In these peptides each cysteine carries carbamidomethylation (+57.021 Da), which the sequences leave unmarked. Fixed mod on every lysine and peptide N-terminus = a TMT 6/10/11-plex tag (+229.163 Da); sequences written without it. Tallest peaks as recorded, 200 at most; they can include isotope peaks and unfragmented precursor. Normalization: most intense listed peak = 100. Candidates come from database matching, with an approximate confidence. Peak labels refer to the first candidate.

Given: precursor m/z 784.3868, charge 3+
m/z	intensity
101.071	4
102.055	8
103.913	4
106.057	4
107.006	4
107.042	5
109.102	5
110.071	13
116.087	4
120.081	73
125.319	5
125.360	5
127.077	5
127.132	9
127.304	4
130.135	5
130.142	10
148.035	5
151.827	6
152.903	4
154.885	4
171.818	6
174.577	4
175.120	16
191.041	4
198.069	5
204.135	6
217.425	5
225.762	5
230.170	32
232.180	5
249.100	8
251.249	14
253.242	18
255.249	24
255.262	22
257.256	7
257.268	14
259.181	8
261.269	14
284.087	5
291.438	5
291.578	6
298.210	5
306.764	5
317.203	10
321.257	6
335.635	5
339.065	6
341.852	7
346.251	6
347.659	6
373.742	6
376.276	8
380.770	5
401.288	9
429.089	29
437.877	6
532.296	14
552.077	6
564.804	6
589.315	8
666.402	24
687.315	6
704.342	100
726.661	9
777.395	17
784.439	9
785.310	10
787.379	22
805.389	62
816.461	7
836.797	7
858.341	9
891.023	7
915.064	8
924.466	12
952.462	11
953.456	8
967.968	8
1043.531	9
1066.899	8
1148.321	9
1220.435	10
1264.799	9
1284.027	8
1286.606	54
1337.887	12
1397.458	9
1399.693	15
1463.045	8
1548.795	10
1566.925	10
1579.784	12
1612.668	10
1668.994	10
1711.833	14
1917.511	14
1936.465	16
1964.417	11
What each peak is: 175.120 = y1 +R; 401.288 = y3 +LL; 666.402 = y5 +QH; 1043.531 = y8 +DFD; 1286.606 = y11 +GGE; 1399.693 = y12 +L; 317.203 = b1 +S; 532.296 = b3 +TN; 589.315 = b4 +G; 704.342 = b5 +D; 805.389 = b6 +T; 952.462 = b7 +F; 687.315 = b5-17; 787.379 = b6-18; 777.395 = a6; 924.466 = a7; 101.071 = imm Q; 102.055 = imm E; 110.071 = imm H; 120.081 = imm F; 230.170 = whole tag; 127.132 = reporter; 130.135 = reporter; 130.142 = reporter
Likeliest peptide: STNGDTFLGGEDFDQHLLR
ID confidence: near certain
Could also be: none in contention
PTMs: only the fixed ones
Error: -0.3 ppm
Share of listed intensity explained: 47%
Backbone bonds with an ion: 11 of 18
Stretches of unproven order: T2-N3, G9-E11, D12-D14, Q15-H16

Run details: The sample comes from Cyprinodon variegatus. Conditions of this sample: run type: fraction series; material: liver; sex: male; TMT mix: 5 ethinyl estradiol 100 ng/L pools and 5 solvent control (DMSO) pools; time: 7 days exposure. Peptides were generated by digestion with trypsin. What were the spectra measured on? LTQ Orbitrap Elite.